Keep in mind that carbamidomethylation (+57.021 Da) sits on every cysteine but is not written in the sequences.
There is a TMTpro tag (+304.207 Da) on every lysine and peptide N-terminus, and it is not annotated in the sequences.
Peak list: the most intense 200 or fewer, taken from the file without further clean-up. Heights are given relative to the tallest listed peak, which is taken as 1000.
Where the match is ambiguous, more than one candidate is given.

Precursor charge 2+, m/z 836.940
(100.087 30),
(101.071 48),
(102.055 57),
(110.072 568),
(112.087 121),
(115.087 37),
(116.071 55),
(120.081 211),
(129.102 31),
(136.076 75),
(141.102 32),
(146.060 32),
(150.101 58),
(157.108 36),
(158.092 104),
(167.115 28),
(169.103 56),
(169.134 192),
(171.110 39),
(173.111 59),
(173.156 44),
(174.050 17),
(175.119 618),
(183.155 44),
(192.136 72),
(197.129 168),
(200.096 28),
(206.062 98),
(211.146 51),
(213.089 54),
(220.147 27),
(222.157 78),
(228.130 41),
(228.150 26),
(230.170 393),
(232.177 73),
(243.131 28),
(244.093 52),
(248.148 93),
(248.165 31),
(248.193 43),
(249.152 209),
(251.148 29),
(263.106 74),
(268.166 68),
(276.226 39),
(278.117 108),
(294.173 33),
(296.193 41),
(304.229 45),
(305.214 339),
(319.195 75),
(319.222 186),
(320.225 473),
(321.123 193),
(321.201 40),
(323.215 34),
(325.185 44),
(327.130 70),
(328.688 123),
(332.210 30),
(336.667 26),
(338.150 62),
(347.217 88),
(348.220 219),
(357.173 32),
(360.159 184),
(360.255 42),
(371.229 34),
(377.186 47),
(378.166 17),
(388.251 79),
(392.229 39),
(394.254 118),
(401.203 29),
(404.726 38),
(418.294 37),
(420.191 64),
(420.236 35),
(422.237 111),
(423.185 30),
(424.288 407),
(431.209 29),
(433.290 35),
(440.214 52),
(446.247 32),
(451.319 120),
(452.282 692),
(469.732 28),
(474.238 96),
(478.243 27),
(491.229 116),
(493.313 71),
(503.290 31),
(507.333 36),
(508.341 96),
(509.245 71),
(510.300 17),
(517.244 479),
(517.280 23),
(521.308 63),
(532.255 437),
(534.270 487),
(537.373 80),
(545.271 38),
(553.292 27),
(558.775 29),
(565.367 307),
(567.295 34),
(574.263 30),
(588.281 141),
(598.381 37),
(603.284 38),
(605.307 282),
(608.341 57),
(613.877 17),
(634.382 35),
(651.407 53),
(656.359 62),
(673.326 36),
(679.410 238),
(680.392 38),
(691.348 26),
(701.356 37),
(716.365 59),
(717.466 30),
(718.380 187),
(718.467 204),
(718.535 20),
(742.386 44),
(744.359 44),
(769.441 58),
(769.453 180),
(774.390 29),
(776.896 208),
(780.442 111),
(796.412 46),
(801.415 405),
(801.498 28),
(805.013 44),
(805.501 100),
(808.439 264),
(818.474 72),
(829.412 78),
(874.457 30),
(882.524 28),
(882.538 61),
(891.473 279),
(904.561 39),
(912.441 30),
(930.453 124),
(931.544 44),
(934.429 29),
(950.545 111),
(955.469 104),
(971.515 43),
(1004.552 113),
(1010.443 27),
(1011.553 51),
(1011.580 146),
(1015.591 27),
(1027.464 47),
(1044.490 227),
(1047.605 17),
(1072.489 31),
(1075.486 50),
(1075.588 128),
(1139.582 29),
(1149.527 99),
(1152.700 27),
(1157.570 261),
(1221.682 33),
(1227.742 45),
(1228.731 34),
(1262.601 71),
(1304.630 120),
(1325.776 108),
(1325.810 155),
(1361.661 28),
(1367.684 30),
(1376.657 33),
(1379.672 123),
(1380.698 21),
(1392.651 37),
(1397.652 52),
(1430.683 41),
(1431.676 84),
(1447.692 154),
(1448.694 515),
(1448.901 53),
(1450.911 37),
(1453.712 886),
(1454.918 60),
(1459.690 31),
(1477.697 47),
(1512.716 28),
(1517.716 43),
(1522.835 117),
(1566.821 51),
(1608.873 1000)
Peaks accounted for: y1+ +R at 175.12; y2+ +M(+31.99) at 338.15; y4+ +PV at 534.27; y5+ +A at 605.31; b1+ +F at 452.28; b2+ +L at 565.37; b3+ +N at 679.41; y1-H2O+ at 157.11; y1-NH3+ at 158.09; y2-NH3+ at 321.12; y3-NH3+ at 420.19; y4-NH3+ at 517.24; y5-NH3+ at 588.28; a1+ at 424.29; a2+ at 537.37; int(APV) at 268.17; int(PVM(+31.99)) at 360.16; Imm-E at 102.06; Imm-R-NH3 at 112.09; Imm-F at 120.08; intact tag at 305.21
Proposed sequence: FLNEM(+15.99)IAPVM(+31.99)R, very likely, 90%
Modifications: oxidation on M5 and dioxidation on M10
Chemical formula: C67[13C]7H122N16[15N]2O21S2
Monoisotopic mass: 1671.8649 Da
Bond coverage: 7 of 10
Taxon: Homo sapiens
Measured neutral mass: 1671.865 Da

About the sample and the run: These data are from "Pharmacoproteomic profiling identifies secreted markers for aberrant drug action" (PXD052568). In terms of species, the sample is from Homo sapiens. The sample: strain: HepaRG. Digestion protease: trypsin.